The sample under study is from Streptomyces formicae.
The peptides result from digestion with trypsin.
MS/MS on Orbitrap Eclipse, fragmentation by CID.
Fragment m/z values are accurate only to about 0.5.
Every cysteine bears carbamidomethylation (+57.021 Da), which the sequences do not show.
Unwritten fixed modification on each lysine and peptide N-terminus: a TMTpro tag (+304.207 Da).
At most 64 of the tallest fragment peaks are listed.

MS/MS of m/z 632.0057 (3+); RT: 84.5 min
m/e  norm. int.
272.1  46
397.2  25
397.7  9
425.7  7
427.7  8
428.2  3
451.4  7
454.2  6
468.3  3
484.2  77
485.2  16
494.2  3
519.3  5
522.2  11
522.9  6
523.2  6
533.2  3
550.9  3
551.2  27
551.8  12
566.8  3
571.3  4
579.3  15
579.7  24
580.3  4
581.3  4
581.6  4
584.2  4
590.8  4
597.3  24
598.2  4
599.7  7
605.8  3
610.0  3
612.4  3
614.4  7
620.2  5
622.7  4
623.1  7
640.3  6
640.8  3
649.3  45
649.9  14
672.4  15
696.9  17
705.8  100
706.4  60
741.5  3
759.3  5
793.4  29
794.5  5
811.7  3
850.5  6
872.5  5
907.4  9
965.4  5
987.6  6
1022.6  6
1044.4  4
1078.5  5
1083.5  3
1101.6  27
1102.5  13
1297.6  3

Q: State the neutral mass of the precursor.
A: Computed: 1892.995 Da. Method: (m/z − 1.00728) × 3.

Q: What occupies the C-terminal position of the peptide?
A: Arginine, i.e. R.

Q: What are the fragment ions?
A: y2 272.1, y4 484.2, y5 597.3, y7 793.4, y7(2+) 397.2, y8 850.5, y8(2+) 425.7, y9 907.4, y9(2+) 454.2, y10 1022.6, b1 468.3, b3 672.4, b4 759.3, b5 872.5, b6 987.6, b7 1044.4, b7(2+) 522.9, b8 1101.6, b8(2+) 551.2, b10 1297.6, b10(2+) 649.3, b11(2+) 705.8, y5-18 579.3, b8-18 1083.5, b9-18(2+) 590.8, b10-18(2+) 640.3, b11-18(2+) 696.9, y4 M+1 485.2, y5 M+1 598.2, y7 M+1 794.5, b8 M+1 1102.5

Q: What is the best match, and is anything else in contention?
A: YGFSLDGGPVLPDPR, 99%

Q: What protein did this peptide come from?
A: Malto-oligosyltrehalose trehalohydrolase (KY5_6305c, A0A291QIP3), residues 46 to 60.

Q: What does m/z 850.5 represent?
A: Peak at m/z 850.5, assigned y8: the last 8 residues (GPVLPDPR), charge 1+.

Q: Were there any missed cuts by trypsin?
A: Zero missed sites.